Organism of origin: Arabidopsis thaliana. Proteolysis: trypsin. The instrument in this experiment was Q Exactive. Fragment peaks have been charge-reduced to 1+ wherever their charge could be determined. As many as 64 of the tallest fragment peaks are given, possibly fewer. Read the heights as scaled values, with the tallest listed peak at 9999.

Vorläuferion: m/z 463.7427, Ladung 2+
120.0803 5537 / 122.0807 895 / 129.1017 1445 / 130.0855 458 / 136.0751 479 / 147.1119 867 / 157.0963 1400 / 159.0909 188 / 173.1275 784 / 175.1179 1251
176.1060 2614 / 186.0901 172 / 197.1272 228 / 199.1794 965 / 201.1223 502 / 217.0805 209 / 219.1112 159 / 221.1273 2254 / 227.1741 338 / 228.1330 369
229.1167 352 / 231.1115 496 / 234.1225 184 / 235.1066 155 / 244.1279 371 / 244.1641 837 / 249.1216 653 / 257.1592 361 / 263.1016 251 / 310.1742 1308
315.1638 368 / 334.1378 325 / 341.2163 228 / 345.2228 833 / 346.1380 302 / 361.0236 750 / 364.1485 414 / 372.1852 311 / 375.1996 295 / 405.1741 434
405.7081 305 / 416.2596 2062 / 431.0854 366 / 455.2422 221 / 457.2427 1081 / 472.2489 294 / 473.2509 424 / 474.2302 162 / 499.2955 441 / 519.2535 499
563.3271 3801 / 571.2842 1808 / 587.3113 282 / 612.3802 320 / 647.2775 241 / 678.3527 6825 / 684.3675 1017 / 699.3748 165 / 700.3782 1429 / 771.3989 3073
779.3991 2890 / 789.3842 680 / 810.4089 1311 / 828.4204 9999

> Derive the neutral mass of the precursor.
With 1.00728 as the proton mass, (m/z − 1.00728) × 2 = 925.471 Da.

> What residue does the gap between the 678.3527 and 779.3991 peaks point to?
Difference 101.0464, in line with threonine (T) (residue mass 101.0477).

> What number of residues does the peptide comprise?
Length: 8 residues.

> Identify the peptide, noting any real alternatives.
1. FTDFAAVR 90%

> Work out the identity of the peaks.
120.0803	Imm-F
175.1179	y(1)
221.1273	a(2)
231.1115	b(2)-H2O
249.1216	b(2)
257.1592	y(2)-NH3
334.1378	DFA internal
345.2228	y(3)
346.1380	b(3)-H2O
364.1485	b(3)
405.1741	DFAA internal
416.2596	y(4)
563.3271	y(5)
678.3527	y(6)
779.3991	y(7)

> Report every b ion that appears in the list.
b2 and b3.

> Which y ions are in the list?
y1, y3, y4, y5, y6 and y7.